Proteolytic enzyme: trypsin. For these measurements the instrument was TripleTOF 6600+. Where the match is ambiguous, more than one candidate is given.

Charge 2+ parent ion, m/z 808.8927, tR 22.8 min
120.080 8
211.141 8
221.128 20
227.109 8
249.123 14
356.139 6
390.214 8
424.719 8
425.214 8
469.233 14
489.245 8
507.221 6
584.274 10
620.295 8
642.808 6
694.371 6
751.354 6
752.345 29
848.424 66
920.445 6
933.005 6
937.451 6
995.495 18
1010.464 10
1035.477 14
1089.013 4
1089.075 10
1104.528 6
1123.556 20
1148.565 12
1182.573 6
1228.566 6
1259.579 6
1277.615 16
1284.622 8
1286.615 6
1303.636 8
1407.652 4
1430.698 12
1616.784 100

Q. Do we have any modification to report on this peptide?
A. No modification to report.

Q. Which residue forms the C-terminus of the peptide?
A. K, lysine.

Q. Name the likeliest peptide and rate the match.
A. IPEELDNSVTEGWK
Certainty: 0.99

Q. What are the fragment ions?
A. 1616.78 -> precursor+, 752.35 -> y13++, 1277.62 -> y11+, 469.23 -> b4+, 1035.48 -> y9+, 1148.57 -> y10+, 620.30 -> y5+, 211.14 -> b2+, 390.21 -> y3+, 920.45 -> y8+, 1259.58 -> y11-H2O+
Probable second peptide in the scan: TFTTVADHQTTVQFPVYQGER (3+, m/z 809.06): 249.12 -> b2+, 489.25 -> y4+, 848.42 -> y7+, 995.50 -> y8+, 1123.56 -> y9+, 1430.70 -> b13+